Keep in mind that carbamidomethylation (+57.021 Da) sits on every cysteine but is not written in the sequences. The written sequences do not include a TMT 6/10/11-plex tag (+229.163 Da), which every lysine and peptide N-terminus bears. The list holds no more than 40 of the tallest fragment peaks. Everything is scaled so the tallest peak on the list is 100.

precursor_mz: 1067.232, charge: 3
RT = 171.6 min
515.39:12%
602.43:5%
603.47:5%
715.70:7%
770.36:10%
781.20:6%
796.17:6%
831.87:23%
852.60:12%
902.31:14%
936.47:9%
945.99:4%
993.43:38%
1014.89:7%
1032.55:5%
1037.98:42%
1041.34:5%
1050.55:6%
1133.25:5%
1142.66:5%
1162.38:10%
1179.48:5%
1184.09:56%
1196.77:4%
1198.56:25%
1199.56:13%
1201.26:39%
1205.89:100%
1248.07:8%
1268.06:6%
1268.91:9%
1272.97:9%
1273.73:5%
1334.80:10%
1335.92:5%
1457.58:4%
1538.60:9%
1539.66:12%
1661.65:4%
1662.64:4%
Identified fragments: 515.39 = y4 | 993.43 = y8 | 1538.60 = y13 | 781.20 = b14++ | 1661.65 = b15 +T | 831.87 = b15++ | 1268.91 = y24-H2O++ or y24-NH3++ | 1662.64 = b15 isotope
Hits:
* EVTSDSGSIVVSGLTPGVEYTYTIQVLR	0.45
* none of these	0.55

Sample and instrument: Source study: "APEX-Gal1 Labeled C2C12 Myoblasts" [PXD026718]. The sample analysed here came from Mus musculus. Experimental condition: strain: C2C12; material: myoblast cells; treatment: APEX-galectin-1 proximity labeling; extract: streptavidin enrichment of biotinylated proteins. The peptides come from proteins digested with trypsin. Peptides were fragmented with CID and the spectra were recorded on Orbitrap Fusion. Fragment tolerance: 0.5 m/z.